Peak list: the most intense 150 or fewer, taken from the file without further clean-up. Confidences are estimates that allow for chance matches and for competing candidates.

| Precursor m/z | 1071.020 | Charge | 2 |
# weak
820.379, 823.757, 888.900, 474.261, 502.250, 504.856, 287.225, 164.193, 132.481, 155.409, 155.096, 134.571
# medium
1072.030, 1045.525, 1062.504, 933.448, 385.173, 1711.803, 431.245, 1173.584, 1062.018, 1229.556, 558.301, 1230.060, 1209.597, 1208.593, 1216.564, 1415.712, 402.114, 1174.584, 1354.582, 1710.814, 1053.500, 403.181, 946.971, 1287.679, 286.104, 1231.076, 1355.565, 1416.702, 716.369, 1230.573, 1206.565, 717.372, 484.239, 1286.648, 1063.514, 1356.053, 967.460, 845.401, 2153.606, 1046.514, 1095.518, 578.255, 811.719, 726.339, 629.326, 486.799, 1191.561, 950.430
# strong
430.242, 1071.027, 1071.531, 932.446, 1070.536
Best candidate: FTQNSFELQISESAQPGTR picked at isotope +1
Estimated confidence: 90%
Competing matches: nothing close
Modified residues: none | Chemical formula: C92H142N26O33 | Bond coverage: 11 of 18 | Observed mass: 2140.025 Da (M+1 peak) | Stretches of unproven order: F1-S5, P16-R19
Fragment matches: 430.242 (y(4)) | 932.446 (y(9)) | 1045.525 (y(10)) | 933.448 (y(9) isotope) | 1711.803 (b(15) isotope) | 431.245 (y(4) isotope) | 1173.584 (y(11)) | 1062.018 (precursor-NH3++) | 558.301 (y(5)) | 1209.597 (b(10) isotope) | 1208.593 (b(10)) | 1415.712 (y(13)) | 1174.584 (y(11) isotope) | 1710.814 (b(15)) | 716.369 (y(7)) | 717.372 (y(7) isotope) | 1286.648 (y(12)) | 967.460 (b(8)) | 845.401 (y(8)) | 1095.518 (b(9)) | 578.255 (b(5)) | 629.326 (y(6)) | 1191.561 (b(10)-NH3) | 950.430 (b(8)-NH3)

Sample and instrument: Species: Homo sapiens. Proteins were digested with trypsin. Which fragmentation method? HCD.